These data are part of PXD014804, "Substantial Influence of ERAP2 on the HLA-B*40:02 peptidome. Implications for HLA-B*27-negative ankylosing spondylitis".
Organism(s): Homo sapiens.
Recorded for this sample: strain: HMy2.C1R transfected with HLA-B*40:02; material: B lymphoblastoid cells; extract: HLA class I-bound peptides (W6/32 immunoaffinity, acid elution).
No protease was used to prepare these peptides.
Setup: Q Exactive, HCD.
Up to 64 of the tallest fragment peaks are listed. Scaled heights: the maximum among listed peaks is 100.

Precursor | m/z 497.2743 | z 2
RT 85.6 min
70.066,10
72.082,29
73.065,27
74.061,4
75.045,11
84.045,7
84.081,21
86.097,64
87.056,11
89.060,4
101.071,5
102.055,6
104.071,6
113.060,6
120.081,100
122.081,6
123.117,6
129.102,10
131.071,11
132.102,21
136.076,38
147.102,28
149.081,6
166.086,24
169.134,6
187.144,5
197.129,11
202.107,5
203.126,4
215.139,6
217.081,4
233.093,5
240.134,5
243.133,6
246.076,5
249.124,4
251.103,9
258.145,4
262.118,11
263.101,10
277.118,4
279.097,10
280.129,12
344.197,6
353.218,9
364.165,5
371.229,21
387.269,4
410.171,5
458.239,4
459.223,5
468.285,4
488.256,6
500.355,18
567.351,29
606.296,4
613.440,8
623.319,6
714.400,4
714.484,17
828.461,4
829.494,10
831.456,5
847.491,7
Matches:
1) KEIPVFNF, 0.99
Precursor error: +0.9 ppm
Explained intensity: 57%
Cleavages seen: 6 of 7
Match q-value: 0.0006
From protein: TRAF-type zinc finger domain-containing protein 1 (TRAFD1, O14545)
Protein's organism: Homo sapiens
Precursor neutral mass: 992.534 Da
Peak identities: y1 166.09, y2 280.13, y5 623.32, b2 258.15, b3 371.23, b4 468.29, b5 567.35, b7 828.46, y2-18 262.12, y2-17 263.10, y3-17 410.17, y5-17 606.30, b2-18 240.13, b3-18 353.22, internal-PV-28 169.13, internal-PV 197.13, internal-EI-28 215.14, internal-EI 243.13, internal-PVF 344.20, internal-PVFN 458.24, imm(P) 70.07, imm(V) 72.08, imm(E-18) 84.05, imm(K-17) 84.08, imm(L/I) 86.10, imm(N) 87.06, imm(E) 102.06, imm(F) 120.08